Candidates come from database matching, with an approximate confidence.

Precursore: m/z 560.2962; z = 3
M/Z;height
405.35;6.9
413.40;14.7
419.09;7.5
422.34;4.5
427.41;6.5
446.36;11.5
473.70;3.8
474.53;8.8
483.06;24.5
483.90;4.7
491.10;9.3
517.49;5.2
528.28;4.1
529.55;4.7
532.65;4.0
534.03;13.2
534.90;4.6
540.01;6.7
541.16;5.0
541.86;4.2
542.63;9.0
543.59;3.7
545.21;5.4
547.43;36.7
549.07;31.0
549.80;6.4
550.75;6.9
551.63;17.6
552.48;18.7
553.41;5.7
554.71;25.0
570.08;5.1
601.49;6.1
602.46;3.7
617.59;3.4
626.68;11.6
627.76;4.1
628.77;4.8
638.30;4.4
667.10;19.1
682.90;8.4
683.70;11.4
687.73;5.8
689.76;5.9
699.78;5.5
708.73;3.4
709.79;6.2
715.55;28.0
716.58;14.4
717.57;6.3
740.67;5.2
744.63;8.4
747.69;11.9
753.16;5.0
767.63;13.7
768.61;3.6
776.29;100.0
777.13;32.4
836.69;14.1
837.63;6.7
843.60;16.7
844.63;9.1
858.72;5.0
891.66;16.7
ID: KGELLGTHQYFVMR, 0.99
Mass error: +0.4 ppm; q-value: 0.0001; Neutral mass: 1677.867 Da; Stretches of unproven order: L5-T7, V12-R14
Explained peaks:
405.35 → y3+
483.06 → b9++
491.10 → y7++
552.48 → y4+
553.41 → y4+ M+1
554.71 → p-H2O+++
626.68 → y10++
682.90 → y11++
715.55 → y5+
716.58 → y5+ M+1
747.69 → y12++
776.29 → y13++
836.69 → b8+
837.63 → b8+ M+1
843.60 → y6+
844.63 → y6+ M+1

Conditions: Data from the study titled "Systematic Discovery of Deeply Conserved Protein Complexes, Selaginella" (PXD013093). The sample was prepared from Selaginella moellendorffii. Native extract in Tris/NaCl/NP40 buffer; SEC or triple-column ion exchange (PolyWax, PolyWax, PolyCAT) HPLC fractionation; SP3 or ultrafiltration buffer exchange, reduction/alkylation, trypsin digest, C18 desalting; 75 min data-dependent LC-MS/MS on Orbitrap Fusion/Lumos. Sample conditions: run type: fraction series; material: green tissue; extract: native protein extract, size exclusion chromatography; fraction: SEC fraction 20. The sample was digested using trypsin. Spectra from Orbitrap Fusion Lumos. Fragment tolerance: 0.5 m/z.